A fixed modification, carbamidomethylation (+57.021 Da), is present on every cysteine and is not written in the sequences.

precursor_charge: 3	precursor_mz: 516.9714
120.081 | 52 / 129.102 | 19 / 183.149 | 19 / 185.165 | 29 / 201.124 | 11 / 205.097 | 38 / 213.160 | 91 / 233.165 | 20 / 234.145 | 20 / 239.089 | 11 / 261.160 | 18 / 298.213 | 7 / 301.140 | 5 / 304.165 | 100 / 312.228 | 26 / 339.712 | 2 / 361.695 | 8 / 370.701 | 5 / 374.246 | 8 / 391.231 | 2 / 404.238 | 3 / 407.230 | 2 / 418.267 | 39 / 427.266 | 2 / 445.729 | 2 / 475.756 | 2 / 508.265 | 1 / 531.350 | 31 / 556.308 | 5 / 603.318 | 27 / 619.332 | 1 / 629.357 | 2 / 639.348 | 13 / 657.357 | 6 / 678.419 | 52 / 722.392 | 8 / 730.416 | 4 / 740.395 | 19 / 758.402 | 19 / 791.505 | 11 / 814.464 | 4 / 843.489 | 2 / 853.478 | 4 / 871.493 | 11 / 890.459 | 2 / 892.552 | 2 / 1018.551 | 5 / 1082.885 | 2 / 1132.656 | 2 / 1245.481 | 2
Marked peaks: 120.08 (imm(F)), 129.10 (y1-H2O), 201.12 (y4-NH3^2), 234.15 (y2), 298.21 (internal-IIA), 339.71 (y6^2), 370.70 (b7-H2O^2), 374.25 (internal-LFI), 418.27 (y4), 427.27 (b4), 531.35 (y5), 556.31 (b5), 639.35 (b6-H2O), 657.36 (b6), 678.42 (y6), 740.40 (b7-H2O), 758.40 (b7), 791.51 (y7), 843.49 (a8), 853.48 (b8-H2O), 871.49 (b8), 892.55 (y8), 1018.55 (b9)
Putative peptide: KLNAETTLFIIASK
Conf.: 99%
Modifications: none; Molecular formula: C71H121N17O21; Calculated monoisotopic mass: 1547.8923 Da; Error: +0.0 ppm; Matched intensity: 45%; Bonds covered: 8 of 13; Taxon: Caenorhabditis elegans; Order not fixed by the main ion series: K1-A4, I11-A12, S13-K14

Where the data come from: Organism(s): Caenorhabditis elegans. Recorded for this sample: material: whole worms; extract: tryptic digest of worm lysate. Proteolysis was carried out with trypsin. Acquisition was done on Q Exactive.